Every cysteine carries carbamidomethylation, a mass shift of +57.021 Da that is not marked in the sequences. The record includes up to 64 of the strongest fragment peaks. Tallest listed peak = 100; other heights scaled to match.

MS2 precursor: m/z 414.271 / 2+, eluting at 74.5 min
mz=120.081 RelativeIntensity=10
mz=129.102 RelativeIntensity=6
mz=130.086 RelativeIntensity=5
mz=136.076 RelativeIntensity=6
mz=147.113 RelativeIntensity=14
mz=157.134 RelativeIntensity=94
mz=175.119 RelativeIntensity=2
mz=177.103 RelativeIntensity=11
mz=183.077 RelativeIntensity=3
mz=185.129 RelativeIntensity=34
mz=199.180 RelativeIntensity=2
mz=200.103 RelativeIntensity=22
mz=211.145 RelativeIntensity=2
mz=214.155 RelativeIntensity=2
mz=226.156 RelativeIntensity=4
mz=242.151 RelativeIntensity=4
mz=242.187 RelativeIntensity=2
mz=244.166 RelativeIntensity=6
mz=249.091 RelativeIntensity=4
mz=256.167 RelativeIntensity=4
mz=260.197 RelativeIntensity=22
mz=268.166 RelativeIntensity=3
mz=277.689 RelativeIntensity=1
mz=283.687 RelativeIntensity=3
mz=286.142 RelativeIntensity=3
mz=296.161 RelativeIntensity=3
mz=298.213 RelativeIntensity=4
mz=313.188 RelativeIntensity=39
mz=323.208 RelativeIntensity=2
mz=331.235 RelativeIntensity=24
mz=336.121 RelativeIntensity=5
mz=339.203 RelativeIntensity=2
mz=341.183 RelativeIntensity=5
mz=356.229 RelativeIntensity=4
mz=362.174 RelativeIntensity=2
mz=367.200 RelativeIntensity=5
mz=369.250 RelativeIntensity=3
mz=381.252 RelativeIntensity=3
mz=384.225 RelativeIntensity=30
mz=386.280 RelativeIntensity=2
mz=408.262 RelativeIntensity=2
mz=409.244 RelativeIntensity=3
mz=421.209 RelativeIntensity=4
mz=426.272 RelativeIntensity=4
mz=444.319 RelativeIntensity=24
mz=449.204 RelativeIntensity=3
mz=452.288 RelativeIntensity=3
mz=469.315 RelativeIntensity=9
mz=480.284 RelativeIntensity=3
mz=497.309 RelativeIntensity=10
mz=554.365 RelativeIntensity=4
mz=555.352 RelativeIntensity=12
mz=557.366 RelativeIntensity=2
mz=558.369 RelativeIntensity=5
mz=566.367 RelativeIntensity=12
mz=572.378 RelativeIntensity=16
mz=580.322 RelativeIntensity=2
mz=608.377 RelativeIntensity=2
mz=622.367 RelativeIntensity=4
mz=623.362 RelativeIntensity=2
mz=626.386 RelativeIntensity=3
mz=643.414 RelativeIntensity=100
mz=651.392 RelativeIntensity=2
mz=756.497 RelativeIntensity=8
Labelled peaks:
  147.113 y1
  260.197 y2
  331.235 y3
  444.319 y4
  572.378 y5
  643.414 y6
  756.497 y7
  185.129 b2
  256.167 b3
  384.225 b4
  497.309 b5
  129.102 y1-H2O
  130.086 y1-NH3
  242.187 y2-H2O
  555.352 y5-NH3
  626.386 y6-NH3
  367.200 b4-NH3
  480.284 b5-NH3
  157.134 a2
  356.229 a4
  469.315 a5
  200.103 internal-AQ
  214.155 internal-QL-CO
  242.151 internal-QL
  298.213 internal-LAL
  313.188 internal-LAQ
  426.272 internal-LAQL
Best match: ALAQLALK
ID confidence: 0.99
Mods: none | Chemical formula: C38H70N10O10 | Backbone bonds with an ion: 7 of 7 | Source protein: Malate dehydrogenase, cytoplasmic (mdh-1, Q9UAV5) | Protein's organism: Caenorhabditis elegans | Neutral mass: 826.527 Da | Order not shown by the fragments: none

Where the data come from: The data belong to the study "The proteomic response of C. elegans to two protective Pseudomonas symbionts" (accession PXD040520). Source organism: Caenorhabditis elegans. Experimental condition: material: whole body; genotype: wild type; treatment: Escherichia coli OP50 (control); time: 12 h post L4 (young adult); medium: peptone-free medium plates. The proteins underwent trypsin digestion. Instrument: Orbitrap Fusion Lumos (fragmentation by HCD).